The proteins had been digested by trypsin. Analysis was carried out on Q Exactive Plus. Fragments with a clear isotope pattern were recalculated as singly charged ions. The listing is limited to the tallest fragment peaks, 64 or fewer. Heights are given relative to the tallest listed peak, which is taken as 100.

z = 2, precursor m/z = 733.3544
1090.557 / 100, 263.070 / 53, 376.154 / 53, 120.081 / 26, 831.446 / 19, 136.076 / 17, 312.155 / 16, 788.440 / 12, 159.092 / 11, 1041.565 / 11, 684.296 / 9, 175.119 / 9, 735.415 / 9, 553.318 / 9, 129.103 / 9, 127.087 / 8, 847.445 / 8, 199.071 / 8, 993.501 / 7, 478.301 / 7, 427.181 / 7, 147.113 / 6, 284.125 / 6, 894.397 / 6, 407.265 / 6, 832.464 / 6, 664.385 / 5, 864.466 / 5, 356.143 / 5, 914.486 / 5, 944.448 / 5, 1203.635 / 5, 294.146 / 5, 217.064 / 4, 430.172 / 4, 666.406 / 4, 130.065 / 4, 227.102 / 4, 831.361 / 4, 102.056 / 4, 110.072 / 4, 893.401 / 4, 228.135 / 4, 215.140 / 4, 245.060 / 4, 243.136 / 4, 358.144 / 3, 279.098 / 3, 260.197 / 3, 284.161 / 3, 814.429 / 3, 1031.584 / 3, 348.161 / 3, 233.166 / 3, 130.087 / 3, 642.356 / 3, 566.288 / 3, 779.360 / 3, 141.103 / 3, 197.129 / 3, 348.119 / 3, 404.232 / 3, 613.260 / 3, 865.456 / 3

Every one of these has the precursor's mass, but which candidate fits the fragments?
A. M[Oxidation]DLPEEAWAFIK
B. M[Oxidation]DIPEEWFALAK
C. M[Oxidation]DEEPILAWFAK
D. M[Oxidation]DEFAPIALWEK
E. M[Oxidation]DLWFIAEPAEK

M[Oxidation]DLPEEAWAFIK (A).

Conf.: 99%
What each peak is: y1 (147.11), y2 (260.20), y3 (407.27), y4 (478.30), y5 (664.39), y6 (735.42), y7 (864.47), y8 (993.50), y9 (1090.56), y10 (1203.64), b2 (263.07), b3 (376.15), y1-H2O (129.10), y1-NH3 (130.09), y7-NH3 (847.45), b2-CH4SO (199.07), b2-H2O (245.06), b3-CH4SO (312.16), b3-H2O (358.14), a3 (348.16), int(PE) (227.10), int(PEE) (356.14), int(PEEA) (427.18), int(PEEAW) (613.26), int(PEEAWA) (684.30), imm(E) (102.06), imm(F) (120.08), imm(W) (159.09)